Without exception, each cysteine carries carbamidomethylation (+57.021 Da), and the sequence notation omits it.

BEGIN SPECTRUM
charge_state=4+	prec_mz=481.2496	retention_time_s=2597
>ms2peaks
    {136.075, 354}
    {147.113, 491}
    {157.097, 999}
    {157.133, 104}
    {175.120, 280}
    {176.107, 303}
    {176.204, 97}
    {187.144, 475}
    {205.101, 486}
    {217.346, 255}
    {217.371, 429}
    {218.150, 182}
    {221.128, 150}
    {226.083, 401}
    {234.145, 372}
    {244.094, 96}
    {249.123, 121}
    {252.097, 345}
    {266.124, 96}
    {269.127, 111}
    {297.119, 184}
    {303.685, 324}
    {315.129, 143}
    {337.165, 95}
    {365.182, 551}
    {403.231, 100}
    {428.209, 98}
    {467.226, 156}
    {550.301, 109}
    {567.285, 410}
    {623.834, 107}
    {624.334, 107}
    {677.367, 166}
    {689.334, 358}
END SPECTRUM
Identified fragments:
147.113 y1
226.083 b2-18
234.145 y2
244.094 b2
297.119 b3-18
315.129 b3
428.209 b4
567.285 y10^2
623.834 y11^2
624.334 y11^2 iso1
689.334 y6
Assignment: ENAIFTITTNKGNHFSK - secure
Modifications: none; Molecular formula: C85H132N24O27; Monoisotopic mass: 1920.9694 Da; Precursor error: -0.0 ppm; Backbone bonds with an ion: 8 of 16; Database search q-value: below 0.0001

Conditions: This one is from Streptococcus mutans serotype C. Sample conditions: material: cytoplasmic membrane; medium: Terleckyj defined medium; genotype: wild type. The digest was prepared with trypsin. Spectra were acquired on Q Exactive HF.